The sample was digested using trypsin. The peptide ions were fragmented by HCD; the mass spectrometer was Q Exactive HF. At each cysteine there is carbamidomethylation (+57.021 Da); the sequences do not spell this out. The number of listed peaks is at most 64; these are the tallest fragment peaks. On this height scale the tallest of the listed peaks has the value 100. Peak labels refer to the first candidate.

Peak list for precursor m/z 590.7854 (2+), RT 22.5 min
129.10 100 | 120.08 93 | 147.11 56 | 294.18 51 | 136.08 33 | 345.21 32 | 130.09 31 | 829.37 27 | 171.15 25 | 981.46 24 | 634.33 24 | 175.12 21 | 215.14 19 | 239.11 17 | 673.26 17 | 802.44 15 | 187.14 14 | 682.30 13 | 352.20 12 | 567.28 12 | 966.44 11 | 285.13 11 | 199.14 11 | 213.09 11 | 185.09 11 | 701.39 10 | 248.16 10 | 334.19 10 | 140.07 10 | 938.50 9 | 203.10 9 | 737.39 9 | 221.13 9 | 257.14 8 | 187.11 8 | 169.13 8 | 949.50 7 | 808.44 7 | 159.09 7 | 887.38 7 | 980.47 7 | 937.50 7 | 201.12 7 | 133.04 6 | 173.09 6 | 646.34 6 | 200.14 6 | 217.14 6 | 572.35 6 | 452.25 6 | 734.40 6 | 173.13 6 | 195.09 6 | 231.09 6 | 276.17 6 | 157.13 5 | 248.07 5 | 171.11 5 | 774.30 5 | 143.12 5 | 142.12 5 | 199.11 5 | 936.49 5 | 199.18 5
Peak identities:
147.11	y1
294.18	y2
567.28	y5
682.30	y6
829.37	y7
966.44	y8
215.14	b2
352.20	b3
887.38	b8
129.10	y1-H2O
130.09	y1-NH3
276.17	y2-H2O
334.19	b3-H2O
187.14	a2
120.08	imm. F
Suggested sequence: ITHFDASDFK
Posterior probability: 0.99
PTMs: none
Monoisotopic mass: 1179.5560 Da
Precursor mass error: +0.2 ppm
Matched intensity: 48%
Measured neutral mass: 1179.556 Da
Order taken from the database: I1-T2, A6-D8